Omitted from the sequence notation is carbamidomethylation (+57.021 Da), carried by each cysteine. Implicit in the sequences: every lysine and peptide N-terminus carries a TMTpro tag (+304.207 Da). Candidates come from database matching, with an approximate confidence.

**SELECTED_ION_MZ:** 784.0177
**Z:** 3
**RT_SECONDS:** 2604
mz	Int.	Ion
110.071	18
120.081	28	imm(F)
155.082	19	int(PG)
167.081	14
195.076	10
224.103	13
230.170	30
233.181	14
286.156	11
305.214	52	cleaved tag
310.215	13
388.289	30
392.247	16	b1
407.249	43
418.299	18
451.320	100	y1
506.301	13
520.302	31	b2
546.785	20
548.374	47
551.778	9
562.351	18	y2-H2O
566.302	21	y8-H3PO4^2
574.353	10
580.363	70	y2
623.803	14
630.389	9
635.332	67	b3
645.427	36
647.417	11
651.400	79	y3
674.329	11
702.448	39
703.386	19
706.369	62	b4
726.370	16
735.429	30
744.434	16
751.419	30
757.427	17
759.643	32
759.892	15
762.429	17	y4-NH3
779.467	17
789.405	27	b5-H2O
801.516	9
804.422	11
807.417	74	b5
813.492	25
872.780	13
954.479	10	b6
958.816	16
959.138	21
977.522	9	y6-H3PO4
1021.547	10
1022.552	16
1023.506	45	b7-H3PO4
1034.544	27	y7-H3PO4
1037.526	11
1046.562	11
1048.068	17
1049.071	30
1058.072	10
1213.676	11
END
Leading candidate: SQDATFS[Phospho]PGS[Phospho]EQAEK (90%)
Modified residues: phosphorylation on S7 and phosphorylation on S10
Error: -4.7 ppm
Matched intensity: 48%
Cleavages seen: 9 of 14
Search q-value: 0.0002
Organism: Homo sapiens
Stretches of unproven order: S7-Q12

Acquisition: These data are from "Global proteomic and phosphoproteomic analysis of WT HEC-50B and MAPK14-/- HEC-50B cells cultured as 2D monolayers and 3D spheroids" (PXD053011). Sample origin: Homo sapiens. The sample: strain: HEC-50B; material: cells; time: 12 days culture; extract: phosphopeptides (Fe-NTA enrichment); mixed conditions: wild type and MAPK14 knockout, 2D monolayer and 3D spheroid; fraction: 4. The enzyme used for digestion was trypsin. Note that the data were acquired on Orbitrap Exploris 480 with HCD fragmentation.